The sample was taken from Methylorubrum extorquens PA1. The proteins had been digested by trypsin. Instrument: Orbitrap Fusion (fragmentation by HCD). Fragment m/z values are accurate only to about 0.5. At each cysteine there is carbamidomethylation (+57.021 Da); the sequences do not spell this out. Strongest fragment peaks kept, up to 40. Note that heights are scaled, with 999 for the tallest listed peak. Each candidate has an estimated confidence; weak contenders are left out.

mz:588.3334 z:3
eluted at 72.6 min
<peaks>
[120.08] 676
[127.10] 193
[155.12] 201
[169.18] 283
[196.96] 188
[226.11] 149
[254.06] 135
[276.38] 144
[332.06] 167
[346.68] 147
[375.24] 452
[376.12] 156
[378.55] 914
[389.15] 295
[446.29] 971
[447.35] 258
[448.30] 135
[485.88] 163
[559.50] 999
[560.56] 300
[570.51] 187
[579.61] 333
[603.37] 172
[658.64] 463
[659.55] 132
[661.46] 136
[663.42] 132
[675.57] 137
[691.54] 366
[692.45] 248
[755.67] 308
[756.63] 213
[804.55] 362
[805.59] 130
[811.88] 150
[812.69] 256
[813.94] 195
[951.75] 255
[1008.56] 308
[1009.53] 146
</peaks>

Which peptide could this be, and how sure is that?
IYREEIFGPVLAVTR
Conf.: 0.99

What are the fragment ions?
276.38 = y2+, 375.24 = y3+, 446.29 = y4+, 559.50 = y5+, 658.64 = y6+, 755.67 = y7+, 378.55 = y7++, 812.69 = y8+, 691.54 = b5+, 804.55 = b6+, 951.75 = b7+, 1008.56 = b8+, 663.42 = a5+, 120.08 = F immonium, 376.12 = y3+ isotope, 447.35 = y4+ isotope, 560.56 = y5+ isotope, 805.59 = b6+ isotope, 1009.53 = b8+ isotope

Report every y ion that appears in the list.
y2, y3, y4, y5, y6, y7 and y8.